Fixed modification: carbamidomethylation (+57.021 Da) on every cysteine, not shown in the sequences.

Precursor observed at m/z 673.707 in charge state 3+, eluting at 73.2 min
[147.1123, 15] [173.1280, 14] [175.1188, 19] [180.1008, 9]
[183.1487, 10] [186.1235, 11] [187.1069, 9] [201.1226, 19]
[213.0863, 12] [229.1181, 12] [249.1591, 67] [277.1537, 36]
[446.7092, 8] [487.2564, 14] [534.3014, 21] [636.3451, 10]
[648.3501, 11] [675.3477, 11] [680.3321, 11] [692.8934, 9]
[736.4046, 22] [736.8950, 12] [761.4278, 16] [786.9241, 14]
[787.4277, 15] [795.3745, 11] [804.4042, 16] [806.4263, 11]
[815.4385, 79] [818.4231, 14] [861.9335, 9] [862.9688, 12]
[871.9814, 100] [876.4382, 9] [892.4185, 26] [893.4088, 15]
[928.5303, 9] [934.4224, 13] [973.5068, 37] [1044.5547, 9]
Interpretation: YLLGTSLARPCISEGLIR - firm
Formula: C89H151N25O26S | Intensity explained: 57% | Backbone bonds with an ion: 9 of 17 | Species: Nasonia vitripennis | Precursor neutral mass: 2018.099 Da | Stretches of unproven order: A8-R9, P10-I17
Labelled peaks: int. SL-CO at 173.1280, y1 at 175.1188, int. SL at 201.1226, a2 at 249.1591, b2 at 277.1537, y11²⁺ at 636.3451, y12²⁺ at 692.8934, y13²⁺ at 736.4046, y14²⁺ at 786.9241, y14²⁺ isotope at 787.4277, y15-H2O²⁺ at 806.4263, y15²⁺ at 815.4385, y16-H2O²⁺ at 862.9688, y16²⁺ at 871.9814, y17²⁺ at 928.5303, y9 at 1044.5547

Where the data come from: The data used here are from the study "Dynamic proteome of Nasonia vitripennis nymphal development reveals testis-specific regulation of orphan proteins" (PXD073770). Sample source (organism): Nasonia vitripennis. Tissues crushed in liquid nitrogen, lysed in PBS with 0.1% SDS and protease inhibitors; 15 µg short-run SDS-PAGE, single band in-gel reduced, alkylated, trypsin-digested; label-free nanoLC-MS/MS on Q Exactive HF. Digestion was done with trypsin. The measurements were made on Q Exactive HF.